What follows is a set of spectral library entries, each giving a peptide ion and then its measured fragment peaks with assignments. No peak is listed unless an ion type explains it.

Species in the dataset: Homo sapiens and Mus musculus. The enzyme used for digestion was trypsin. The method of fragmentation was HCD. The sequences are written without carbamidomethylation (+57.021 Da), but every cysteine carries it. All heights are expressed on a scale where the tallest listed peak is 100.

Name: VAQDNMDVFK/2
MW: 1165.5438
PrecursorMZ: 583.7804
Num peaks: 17
120.081 42 immonium F
129.102 100 y1-H2O
130.086 40 y1-NH3
143.118 100 a2
147.112 96 y1
171.113 56 b2
294.180 29 y2
393.250 14 y3
476.143 11 DNMD internal
489.720 40 y8-H2O^2+
508.278 23 y4
639.316 16 y5
753.354 28 y6
868.389 74 y7
979.424 47 y8-NH3
996.446 35 y8
1067.479 49 y9
Certainty: 99%

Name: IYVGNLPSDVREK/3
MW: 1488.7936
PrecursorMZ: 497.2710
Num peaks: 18
129.102 45 y1-H2O
130.086 16 y1-NH3
136.076 88 immonium Y
147.113 25 y1
249.160 43 a2
257.161 12 y4-H2O^2+
258.144 23 y2-H2O
271.140 26 VGN internal
277.155 13 b2
285.157 7 GNL internal
415.724 16 y7^2+
472.266 7 y8^2+
531.328 13 y4
557.792 8 y10^2+
733.385 15 y6
812.431 7 y7-H2O
830.436 100 y7
1114.584 9 y10
Certainty: 99%